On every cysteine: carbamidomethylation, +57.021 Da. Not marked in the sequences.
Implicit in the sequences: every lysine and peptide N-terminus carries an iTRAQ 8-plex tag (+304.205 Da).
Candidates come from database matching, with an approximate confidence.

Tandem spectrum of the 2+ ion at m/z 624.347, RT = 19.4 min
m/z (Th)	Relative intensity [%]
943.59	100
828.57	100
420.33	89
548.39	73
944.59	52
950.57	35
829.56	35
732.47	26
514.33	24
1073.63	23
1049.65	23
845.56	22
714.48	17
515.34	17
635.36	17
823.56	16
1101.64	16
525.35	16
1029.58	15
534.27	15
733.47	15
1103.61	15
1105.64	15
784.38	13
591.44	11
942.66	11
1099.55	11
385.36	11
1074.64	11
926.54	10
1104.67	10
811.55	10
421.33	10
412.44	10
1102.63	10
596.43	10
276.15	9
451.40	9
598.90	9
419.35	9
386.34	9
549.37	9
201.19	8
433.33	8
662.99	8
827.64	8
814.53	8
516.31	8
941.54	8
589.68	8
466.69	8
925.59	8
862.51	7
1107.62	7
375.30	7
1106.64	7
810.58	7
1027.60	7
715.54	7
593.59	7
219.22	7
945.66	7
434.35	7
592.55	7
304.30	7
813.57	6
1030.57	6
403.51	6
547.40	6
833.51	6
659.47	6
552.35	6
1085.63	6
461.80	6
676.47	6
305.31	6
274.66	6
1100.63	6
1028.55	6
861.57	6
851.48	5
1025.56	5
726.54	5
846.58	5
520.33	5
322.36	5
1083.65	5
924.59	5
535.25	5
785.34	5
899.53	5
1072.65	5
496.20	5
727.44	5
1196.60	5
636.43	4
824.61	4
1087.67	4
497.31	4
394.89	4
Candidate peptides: {"DNTPLVER": "99%"}
Formula: C46[13C]7H90N15[15N]O18
Calculated monoisotopic mass: 1246.6824 Da
Cleavages seen: 7 of 7
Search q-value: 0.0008
Protein: Signal recognition particle subunit SRP68 (Srp68, A0A8I6G2B2)
Location: 616-623
Fragment matches:
ion	m/z
y2	304.30
y3-H2O	385.36
b1	420.33
b1 13C	421.33
b2	534.27
b2 13C	535.25
y5-NH3	596.43
b3	635.36
b3 13C	636.43
y6	714.48
b4	732.47
b4 13C	733.47
y7-H2O	810.58
y7	828.57
y7 13C	829.56
b5	845.56
b5 13C	846.58
b6-H2O	926.54
b7	1073.63
b7 13C	1074.64

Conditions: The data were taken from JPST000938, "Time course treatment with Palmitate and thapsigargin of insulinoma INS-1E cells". The origin of the sample is Rattus rattus. Recorded for this sample: material: INS-1E insulinoma cells; strain: INS-1E. The peptides result from digestion with trypsin. Fragmentation was carried out by CID, with LTQ Orbitrap Velos as the instrument. The fragment scans are low resolution (about ±0.5 m/z).